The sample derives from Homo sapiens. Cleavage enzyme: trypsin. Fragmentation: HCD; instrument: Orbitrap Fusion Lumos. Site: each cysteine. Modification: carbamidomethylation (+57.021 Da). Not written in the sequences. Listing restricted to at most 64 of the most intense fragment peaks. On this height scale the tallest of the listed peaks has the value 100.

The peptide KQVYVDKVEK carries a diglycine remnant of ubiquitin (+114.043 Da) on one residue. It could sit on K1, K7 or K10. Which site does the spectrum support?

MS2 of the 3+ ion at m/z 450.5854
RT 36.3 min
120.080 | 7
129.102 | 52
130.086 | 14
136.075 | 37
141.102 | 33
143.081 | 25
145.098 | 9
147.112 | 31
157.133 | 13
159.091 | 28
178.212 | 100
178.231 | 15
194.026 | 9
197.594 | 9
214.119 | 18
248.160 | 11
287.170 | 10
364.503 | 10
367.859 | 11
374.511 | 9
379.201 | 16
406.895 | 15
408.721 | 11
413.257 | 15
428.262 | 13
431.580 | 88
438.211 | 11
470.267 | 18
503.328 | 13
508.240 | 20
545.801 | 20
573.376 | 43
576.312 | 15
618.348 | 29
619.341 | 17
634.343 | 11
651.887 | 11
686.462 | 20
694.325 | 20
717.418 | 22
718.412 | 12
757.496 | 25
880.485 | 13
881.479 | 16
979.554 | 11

Site assignment: K1 (K[+114.0429]QVYVDKVEK). K1 accounts for b(3) at 470.267, y(5) at 618.348 and y(6) at 717.418, which K7 cannot do. Placement on K1 fits y(1) at 147.112, y(5) at 618.348 and y(6) at 717.418; placement on K10 does not.

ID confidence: 0.99
Identified fragments: 129.102 y(1)-H2O, 130.086 y(1)-NH3, 136.075 Y immonium, 147.112 y(1), 470.267 b(3), 503.328 y(4), 545.801 y(9)-NH3++, 618.348 y(5), 717.418 y(6), 880.485 y(7), 979.554 y(8)